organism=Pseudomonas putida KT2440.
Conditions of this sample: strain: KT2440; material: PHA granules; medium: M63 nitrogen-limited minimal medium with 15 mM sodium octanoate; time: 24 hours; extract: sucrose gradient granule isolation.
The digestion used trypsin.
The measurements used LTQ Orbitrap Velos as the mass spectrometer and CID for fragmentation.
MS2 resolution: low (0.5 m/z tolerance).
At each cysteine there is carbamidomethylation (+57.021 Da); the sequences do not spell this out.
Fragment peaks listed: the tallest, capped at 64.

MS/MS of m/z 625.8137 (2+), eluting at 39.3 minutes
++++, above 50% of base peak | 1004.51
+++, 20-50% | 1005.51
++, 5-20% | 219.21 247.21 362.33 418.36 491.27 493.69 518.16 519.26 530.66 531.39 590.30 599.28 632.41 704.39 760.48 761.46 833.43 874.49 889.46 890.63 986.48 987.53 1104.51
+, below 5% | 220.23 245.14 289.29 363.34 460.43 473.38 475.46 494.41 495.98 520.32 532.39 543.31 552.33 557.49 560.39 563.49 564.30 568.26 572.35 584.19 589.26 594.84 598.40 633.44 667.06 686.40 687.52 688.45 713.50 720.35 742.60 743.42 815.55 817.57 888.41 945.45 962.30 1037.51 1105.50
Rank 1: FVDEQTLEAAK - 0.99
Mods: none
Molecular formula: C55H87N13O20
Error: -4.9 ppm
Share of listed intensity explained: 66%
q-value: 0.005
Source protein: Poly(3-hydroxyalkanoate) polymerase 1 (phaA, Q88D25)
Location: 338-348
Neutral mass: 1249.613 Da
Cleavage: one end was not made by the enzyme
Order not fixed by the main ion series: none
Ion assignments:
219.21  a(2)
247.21  b(2)
289.29  y(3)
362.33  b(3)
418.36  y(4)
491.27  b(4)
531.39  y(5)
532.39  y(5) 13C
552.33  y(10)++
632.41  y(6)
633.44  y(6) 13C
720.35  b(6)
743.42  y(7)-NH3
760.48  y(7)
761.46  y(7) 13C
833.43  b(7)
889.46  y(8)
890.63  y(8) 13C
945.45  b(8)-NH3
986.48  y(9)-H2O
987.53  y(9)-NH3
1004.51  y(9)
1005.51  y(9) 13C
1104.51  b(10)
1105.50  b(10) 13C